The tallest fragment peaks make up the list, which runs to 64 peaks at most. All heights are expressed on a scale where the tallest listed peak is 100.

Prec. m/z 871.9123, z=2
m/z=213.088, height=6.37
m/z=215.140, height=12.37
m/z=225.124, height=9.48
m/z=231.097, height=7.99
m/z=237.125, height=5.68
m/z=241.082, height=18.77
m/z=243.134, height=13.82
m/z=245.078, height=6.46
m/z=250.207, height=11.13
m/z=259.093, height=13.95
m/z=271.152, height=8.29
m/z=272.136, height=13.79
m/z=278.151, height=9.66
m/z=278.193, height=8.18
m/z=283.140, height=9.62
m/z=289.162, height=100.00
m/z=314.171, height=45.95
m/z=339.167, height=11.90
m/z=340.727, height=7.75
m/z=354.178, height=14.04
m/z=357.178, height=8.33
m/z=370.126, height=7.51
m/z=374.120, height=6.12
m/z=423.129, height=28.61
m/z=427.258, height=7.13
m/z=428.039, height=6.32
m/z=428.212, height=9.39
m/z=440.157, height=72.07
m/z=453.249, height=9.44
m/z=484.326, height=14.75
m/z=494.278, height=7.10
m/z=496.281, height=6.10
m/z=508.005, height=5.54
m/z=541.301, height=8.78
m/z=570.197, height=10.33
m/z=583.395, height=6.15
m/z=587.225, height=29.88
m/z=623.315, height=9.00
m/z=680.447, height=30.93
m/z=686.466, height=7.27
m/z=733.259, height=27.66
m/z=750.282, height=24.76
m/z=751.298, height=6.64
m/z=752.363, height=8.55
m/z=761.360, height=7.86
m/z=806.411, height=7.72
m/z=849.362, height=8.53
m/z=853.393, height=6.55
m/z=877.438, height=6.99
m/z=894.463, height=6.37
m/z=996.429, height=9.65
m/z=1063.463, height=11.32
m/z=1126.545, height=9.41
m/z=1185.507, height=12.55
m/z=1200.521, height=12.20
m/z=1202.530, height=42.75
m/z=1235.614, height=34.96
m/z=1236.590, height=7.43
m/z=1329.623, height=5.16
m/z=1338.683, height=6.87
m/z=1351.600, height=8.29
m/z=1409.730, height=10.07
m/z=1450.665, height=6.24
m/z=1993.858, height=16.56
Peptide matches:
1. AIELNPANAVYFC[Trioxidation]NR, 0.90
Modifications: trioxidation on C13
Chemical formula: C75H115N21O25S
Protein match: Small glutamine-rich tetratricopeptide repeat-containing protein alpha (SGTA, O43765)
Taxon: Homo sapiens
Neutral mass: 1741.810 Da
Order taken from the database: A1-E3, P6-A9, N14-R15
Labelled peaks: y(2) 289.16; y(3) 440.16; b(3) 314.17; y(10) 1202.53; y(4) 587.23; y(3)-17 423.13; y(5)-17 733.26; y(5) 750.28; PANA internal 354.18; IE internal 243.13; y(2)-17 272.14; y(10)-17 1185.51; IE-28 internal 215.14; ELN-18 internal 339.17; y(4)-17 570.20; NPA internal 283.14; IE-18 internal 225.12; PANAV internal 453.25; b(5) 541.30; y(6) 849.36; ELN internal 357.18; y(2)-18 271.15; b(8)-17 806.41; b(4) 427.26; b(9)-17 877.44; b(9) 894.46

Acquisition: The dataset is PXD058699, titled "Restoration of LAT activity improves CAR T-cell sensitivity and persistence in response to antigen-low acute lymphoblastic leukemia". The sample originates from Homo sapiens. The digest was prepared with trypsin. The mass spectrometer was Q Exactive HF-X. Peaks come from MaxQuant's processed lists, in which most multiply charged fragments are given as 1+.